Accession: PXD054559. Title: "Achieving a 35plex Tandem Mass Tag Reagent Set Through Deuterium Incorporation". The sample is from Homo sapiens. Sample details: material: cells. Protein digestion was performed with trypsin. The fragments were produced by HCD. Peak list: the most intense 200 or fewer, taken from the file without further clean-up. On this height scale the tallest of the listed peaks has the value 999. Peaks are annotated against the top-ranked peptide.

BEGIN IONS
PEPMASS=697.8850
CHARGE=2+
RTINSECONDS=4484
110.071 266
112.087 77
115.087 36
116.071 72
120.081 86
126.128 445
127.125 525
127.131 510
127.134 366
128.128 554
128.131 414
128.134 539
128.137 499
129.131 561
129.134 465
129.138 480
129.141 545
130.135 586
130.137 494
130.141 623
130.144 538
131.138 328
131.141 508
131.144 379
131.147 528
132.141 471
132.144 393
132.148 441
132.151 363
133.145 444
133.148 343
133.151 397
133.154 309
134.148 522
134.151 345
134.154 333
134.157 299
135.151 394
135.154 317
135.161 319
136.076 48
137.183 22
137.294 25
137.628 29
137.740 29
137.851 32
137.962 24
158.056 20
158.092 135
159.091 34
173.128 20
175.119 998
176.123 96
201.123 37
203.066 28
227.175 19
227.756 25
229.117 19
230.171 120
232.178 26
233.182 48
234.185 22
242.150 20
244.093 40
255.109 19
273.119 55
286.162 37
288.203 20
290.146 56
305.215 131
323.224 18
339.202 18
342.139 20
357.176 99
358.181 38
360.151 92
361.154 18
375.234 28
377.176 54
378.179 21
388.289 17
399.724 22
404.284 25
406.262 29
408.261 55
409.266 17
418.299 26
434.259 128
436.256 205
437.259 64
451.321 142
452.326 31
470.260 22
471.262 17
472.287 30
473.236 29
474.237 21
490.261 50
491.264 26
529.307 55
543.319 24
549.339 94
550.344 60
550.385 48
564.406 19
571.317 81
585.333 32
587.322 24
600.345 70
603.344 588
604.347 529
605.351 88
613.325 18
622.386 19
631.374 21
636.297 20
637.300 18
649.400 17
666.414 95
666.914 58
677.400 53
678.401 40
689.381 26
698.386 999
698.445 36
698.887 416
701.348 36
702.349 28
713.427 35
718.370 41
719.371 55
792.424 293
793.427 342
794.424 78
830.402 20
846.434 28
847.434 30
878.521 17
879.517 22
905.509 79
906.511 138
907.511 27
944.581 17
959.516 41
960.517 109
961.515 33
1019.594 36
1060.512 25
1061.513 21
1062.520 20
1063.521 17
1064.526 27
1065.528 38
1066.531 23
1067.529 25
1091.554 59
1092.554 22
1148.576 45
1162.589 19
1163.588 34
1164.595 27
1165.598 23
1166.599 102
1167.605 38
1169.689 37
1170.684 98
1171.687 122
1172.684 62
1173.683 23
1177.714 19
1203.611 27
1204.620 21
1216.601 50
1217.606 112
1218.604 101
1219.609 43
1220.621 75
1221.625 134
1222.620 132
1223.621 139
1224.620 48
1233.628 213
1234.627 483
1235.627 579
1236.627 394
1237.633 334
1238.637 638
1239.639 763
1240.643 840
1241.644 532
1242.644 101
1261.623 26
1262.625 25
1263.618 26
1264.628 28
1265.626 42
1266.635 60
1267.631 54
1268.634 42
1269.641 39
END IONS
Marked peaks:
- y1 +R, 175.119
- y2 +D, 290.146
- y3 +S, 377.176
- y4 +L, 490.261
- y5 +L, 603.344
- y6 +D, 718.370
- y7 +Q, 846.434
- y8 +L, 959.516
- b1 +(tmtpro)-M, 436.256
- b2 +L, 549.339
- b3 +Q, 677.400
- b4 +D, 792.424
- b5 +L, 905.509
- y1-NH3, 158.092
- y2-NH3, 273.119
- y3-NH3, 360.151
- y4-NH3, 473.236
- y5-H2O, 585.333
- y6-NH3, 701.348
- b8-NH3, 1203.611
- a1, 408.261
- a3, 649.400
- int LQD, 357.176
- int LQDL, 470.260
- imm. R-NH3, 112.087
- tag ion, 305.215
- reporter, 126.128
- reporter, 127.125
- reporter, 127.131
- reporter, 127.134
- reporter, 128.128
- reporter, 128.131
- reporter, 128.134
- reporter, 128.137
- reporter, 129.131
- reporter, 129.134
- reporter, 129.138
- reporter, 129.141
- reporter, 130.135
- reporter, 130.137
- reporter, 130.141
- reporter, 130.144
- reporter, 131.138
- reporter, 131.141
- reporter, 131.144
- reporter, 131.147
- reporter, 132.141
- reporter, 132.144
- reporter, 132.148
- reporter, 132.151
- reporter, 133.145
- reporter, 133.148
- reporter, 133.151
- reporter, 133.154
- reporter, 134.148
- reporter, 134.151
- reporter, 134.154
- reporter, 134.157
- reporter, 135.151
- reporter, 135.154
- reporter, 135.161
- y1 iso1, 176.123
- int LQD iso1, 358.181
- y3-NH3 iso1, 361.154
- y3 iso1, 378.179
- a1 iso1, 409.266
- b1 iso1, 437.259
- y4 iso1, 491.264
- b2 iso1, 550.344
- b3 iso1, 678.401
- y6-NH3 iso1, 702.349
- y7 iso1, 847.434
- b8-NH3 iso1, 1204.620
Match: (tmtpro)-MLQDLLSDR
Confidence: firm, 99%
Mods: a TMTpro tag on the N-terminus | Calculated monoisotopic mass: 1393.7560 Da | Backbone bonds with an ion: 8 of 8 | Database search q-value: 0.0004 | Observed mass: 1393.755 Da